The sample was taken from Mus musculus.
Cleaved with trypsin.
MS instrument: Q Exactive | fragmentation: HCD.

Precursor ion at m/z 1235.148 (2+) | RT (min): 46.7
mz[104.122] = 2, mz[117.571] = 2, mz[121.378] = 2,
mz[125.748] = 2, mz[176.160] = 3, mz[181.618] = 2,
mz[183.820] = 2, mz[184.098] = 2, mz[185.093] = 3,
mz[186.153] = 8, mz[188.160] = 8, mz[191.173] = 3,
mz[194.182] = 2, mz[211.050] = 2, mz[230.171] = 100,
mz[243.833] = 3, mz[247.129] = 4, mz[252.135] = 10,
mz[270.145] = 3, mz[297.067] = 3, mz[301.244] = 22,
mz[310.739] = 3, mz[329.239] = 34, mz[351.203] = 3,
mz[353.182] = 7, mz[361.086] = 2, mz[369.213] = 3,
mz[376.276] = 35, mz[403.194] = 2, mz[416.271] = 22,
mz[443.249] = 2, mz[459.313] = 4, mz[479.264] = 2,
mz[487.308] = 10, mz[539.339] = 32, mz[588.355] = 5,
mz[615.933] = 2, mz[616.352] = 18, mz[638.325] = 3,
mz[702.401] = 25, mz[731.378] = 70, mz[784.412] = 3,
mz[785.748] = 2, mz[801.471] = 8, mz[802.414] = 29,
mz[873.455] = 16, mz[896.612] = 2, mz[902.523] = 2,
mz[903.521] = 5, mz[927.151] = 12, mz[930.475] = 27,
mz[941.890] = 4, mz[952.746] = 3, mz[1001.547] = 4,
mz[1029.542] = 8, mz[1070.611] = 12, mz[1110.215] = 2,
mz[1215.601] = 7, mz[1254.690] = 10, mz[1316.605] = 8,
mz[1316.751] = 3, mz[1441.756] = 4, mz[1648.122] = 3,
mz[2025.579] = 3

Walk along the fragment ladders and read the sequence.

Precursor record: m/z 1235.148 | charge 2+ | neutral mass 2468.281 Da.

y series, read from the C-terminus, beginning at water plus a proton (19.018):
y1 376.276: +357.258 = K(+229.16)
y2 539.339: +163.063 = Y
y3 702.401: +163.062 = Y
y4 801.471: +99.070 = V
y5 902.523: +101.052 = T
y7 1070.611: +168.088 = a gap that may be A + P (this step gives no order)
y9 1254.690: +184.079 = a gap that may be P + S (this step gives no order)
Difference between MH+ and the last y ion: 1214.60 = a gap, not read here

b ions in order from the N-terminus, measured from a proton (1.007):
b1 329.239: +328.232 = V with the terminal +229.16
b2 416.271: +87.032 = S
b3 487.308: +71.037 = A
b4 616.352: +129.044 = E
b5 731.378: +115.026 = perhaps D
b6 802.414: +71.036 = A
b7 873.455: +71.041 = A
b8 930.475: +57.020 = G
b9 1029.542: +99.067 = V
b11 1215.601: +186.059 = a gap that may be A + D, or E + G (this step gives no order)

Result: (tmt)-VSAE(115.026 Da)AAGV(186.059 Da)(184.079 Da)(168.088 Da)TVYYK(tmt), incomplete where a mass is shown.

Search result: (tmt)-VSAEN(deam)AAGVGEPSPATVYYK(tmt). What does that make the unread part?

N(deam) weighs 115.027, for the gap of 115.026.
GE weighs 186.064, for the gap of 186.059.
PS weighs 184.085, for the gap of 184.079.
PA weighs 168.090, for the gap of 168.088.
The whole peptide comes to 2468.284 Da, against 2468.281 measured.

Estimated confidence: 0.99
Peaks accounted for:
- 185.093: int PS
- 230.171: tag ion
- 252.135: int PAT-H2O
- 270.145: int PAT
- 301.244: a(1)
- 329.239: b(1)
- 353.182: int PSPA
- 369.213: int PATV
- 376.276: y(1)
- 416.271: b(2)
- 459.313: a(3)
- 487.308: b(3)
- 539.339: y(2)
- 588.355: a(4)
- 616.352: b(4)
- 702.401: y(3)
- 731.378: b(5)
- 784.412: b(6)-H2O
- 801.471: y(4)
- 802.414: b(6)
- 873.455: b(7)
- 902.523: y(5)
- 930.475: b(8)
- 1001.547: a(9)
- 1029.542: b(9)
- 1070.611: y(7)
- 1215.601: b(11)
- 1254.690: y(9)